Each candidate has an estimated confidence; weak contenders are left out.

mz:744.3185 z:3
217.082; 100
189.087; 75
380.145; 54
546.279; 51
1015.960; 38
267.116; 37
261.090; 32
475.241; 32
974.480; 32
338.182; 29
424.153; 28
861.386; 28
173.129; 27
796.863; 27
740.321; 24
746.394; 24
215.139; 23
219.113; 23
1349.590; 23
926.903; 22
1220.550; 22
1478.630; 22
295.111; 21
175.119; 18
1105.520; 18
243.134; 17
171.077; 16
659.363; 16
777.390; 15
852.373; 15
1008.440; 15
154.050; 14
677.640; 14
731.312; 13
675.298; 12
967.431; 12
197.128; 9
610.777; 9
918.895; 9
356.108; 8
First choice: SEYMEIEEDMNNSIAHYR
Assignment confidence: 99%
Modified residues: none
Bonds covered: 13 of 17
Protein's organism: Mus musculus
Precursor neutral mass: 2229.934 Da
Matched peaks:
217.082; 100 (b2)
189.087; 75 (a2)
380.145; 54 (b3)
546.279; 51 (y4)
1015.960; 38 (?)
267.116; 37 (internal YM-CO)
261.090; 32 (internal ME)
475.241; 32 (y3)
974.480; 32 (y8)
338.182; 29 (y2)
424.153; 28 (internal EYM)
861.386; 28 (?)
173.129; 27 (?)
796.863; 27 (?)
740.321; 24 (?)
746.394; 24 (y6)
215.139; 23 (internal EI-CO)
219.113; 23 (?)
1349.590; 23 (y11)
926.903; 22 (?)
1220.550; 22 (y10)
1478.630; 22 (y12)
295.111; 21 (internal YM)
175.119; 18 (y1)
1105.520; 18 (y9)
243.134; 17 (internal EI)
171.077; 16 (?)
659.363; 16 (y5)
777.390; 15 (?)
852.373; 15 (y14-NH3++)
1008.440; 15 (?)
154.050; 14 (?)
677.640; 14 (?)
731.312; 13 (y12-NH3++)
675.298; 12 (y11++)
967.431; 12 (?)
197.128; 9 (?)
610.777; 9 (y10++)
918.895; 9 (?)
356.108; 8 (?)

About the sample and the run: Derived from Mus musculus. Conditions of this sample: material: brain. The peptides come from proteins digested with trypsin. The data come from Q Exactive.